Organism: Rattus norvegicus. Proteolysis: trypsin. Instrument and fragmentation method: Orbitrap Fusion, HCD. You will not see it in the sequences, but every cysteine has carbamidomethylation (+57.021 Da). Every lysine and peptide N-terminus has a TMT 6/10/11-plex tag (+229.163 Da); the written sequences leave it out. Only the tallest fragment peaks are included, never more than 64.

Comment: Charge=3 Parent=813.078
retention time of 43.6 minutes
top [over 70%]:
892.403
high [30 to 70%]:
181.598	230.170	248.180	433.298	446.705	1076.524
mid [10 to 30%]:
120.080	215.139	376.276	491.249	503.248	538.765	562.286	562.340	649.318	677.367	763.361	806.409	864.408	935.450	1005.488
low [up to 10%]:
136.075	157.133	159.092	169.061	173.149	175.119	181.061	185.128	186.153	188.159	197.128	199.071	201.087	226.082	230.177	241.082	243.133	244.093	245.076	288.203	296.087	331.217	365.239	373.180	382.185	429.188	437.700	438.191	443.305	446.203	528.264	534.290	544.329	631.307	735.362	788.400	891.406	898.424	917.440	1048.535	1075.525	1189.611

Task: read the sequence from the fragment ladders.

The precursor's neutral mass is 2436.212 Da, given m/z 813.078 and charge 3+.

y series (read from the C-terminus; start 19.018, water plus a proton):
y1 376.276: +357.258 = K(+229.16)
y2 433.298: +57.022 = G
y3 562.340: +129.042 = E
y4 677.367: +115.027 = D
y5 806.409: +129.042 = E
y6 935.450: +129.041 = E
y7 1048.535: +113.085 = L/I
How far from the last y ion to MH+? 1388.68 = unidentified residues

Starting from a proton (1.007), the b series reads from the N-terminus:
b1 331.217: +330.210 = T with the terminal +229.16
b2 491.249: +160.032 = C(+57.02)
b3 562.286: +71.037 = A
b4 649.318: +87.032 = S
b5 763.361: +114.043 = N
b6 892.403: +129.042 = E
b7 1005.488: +113.085 = L/I
b8 1076.524: +71.036 = A
b9 1189.611: +113.087 = L/I

From b 1189.611, y 1048.535 and the neutral mass: 200.08 = possibly A + E

These steps get as far as TCASNELAL[200.08 Da]LEEDEGK, leaving the gaps open. L is written for L/I.

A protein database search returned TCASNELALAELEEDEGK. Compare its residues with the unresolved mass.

The gap of 200.08 is AE, calculated 200.080.
The whole peptide comes to 2436.210 Da, against 2436.212 measured.

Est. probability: 99%
What each peak is:
  892.403 b(6)
  230.170 whole tag
  1076.524 b(8)
  433.298 y(2)
  763.361 b(5)
  1005.488 b(7)
  562.286 b(3)
  649.318 b(4)
  864.408 a(6)
  562.340 y(3)
  677.367 y(4)
  376.276 y(1)
  935.450 y(6)
  806.409 y(5)
  215.139 internal-EL-CO
  491.249 b(2)
  544.329 y(3)-H2O
  1048.535 y(7)
  157.133 internal-LA-CO
  244.093 internal-NE
  185.128 internal-LA
  631.307 b(4)-H2O
  534.290 a(3)
  201.087 internal-AE
  331.217 b(1)
  917.440 y(6)-H2O
  226.082 internal-NE-H2O
  788.400 y(5)-H2O
  245.076 internal-ED
  1189.611 b(9)
  735.362 a(5)
  243.133 internal-EL